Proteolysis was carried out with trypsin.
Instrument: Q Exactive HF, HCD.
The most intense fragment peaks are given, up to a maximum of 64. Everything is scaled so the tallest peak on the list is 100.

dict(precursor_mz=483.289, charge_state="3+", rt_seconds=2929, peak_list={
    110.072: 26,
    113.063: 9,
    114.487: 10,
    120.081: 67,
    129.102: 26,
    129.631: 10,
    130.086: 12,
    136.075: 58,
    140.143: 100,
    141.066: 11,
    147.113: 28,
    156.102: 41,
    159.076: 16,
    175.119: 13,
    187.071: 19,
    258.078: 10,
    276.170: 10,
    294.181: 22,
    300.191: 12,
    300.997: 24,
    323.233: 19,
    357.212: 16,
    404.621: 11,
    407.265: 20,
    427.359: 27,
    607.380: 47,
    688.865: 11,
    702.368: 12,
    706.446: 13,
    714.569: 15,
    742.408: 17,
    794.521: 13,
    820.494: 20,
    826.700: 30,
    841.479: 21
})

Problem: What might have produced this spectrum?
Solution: {"KDLLSANVK(+72.02)IFK": "90%"}

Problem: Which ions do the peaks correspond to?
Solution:
| m/z | ion |
|---|---|
| 120.081 | imm(F) |
| 607.380 | y_4 |
| 147.113 | y_1 |
| 129.102 | y_1-H2O |
| 294.181 | y_2 |
| 841.479 | b_8 |
| 820.494 | y_6 |
| 407.265 | y_3 |
| 742.408 | b_7 |
| 357.212 | b_3 |
| 706.446 | y_5 |
| 130.086 | y_1-NH3 |
| 276.170 | y_2-H2O |

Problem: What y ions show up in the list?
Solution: y1, y2, y3, y4, y5 and y6.

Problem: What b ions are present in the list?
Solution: b3, b7 and b8.

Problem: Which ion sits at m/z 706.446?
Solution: Ion y_5 is the peak at m/z 706.446: the last 5 residues (VKIFK), charge 1+.